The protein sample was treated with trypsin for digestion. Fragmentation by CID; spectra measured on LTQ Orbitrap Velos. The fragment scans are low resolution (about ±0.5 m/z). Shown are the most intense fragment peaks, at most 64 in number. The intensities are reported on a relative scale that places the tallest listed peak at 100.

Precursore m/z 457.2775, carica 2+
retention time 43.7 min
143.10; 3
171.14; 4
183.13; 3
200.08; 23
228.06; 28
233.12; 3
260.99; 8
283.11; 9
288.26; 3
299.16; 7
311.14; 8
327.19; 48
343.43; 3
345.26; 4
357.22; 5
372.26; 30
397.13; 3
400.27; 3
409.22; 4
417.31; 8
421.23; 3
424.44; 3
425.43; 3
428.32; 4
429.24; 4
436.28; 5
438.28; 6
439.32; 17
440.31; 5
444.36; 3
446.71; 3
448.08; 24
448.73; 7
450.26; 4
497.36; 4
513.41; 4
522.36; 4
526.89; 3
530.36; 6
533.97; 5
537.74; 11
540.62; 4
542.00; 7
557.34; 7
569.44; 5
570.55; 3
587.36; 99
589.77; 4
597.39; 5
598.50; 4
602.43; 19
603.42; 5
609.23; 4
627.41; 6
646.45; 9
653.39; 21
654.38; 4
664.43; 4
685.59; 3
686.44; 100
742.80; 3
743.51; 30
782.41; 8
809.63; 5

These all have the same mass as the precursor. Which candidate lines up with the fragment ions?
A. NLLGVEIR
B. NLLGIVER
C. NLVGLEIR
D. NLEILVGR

Candidate C. Ion matches (b and y): 7 for A, 4 for B, 10 for C and 7 for D.

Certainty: 99%
Peak identities:
288.26,y2
417.31,y3
530.36,y4
587.36,y5
686.44,y6
228.06,b2
327.19,b3
497.36,b5
569.44,y5-18
782.41,y7-17
200.08,a2
299.16,a3
448.08,prec-18^2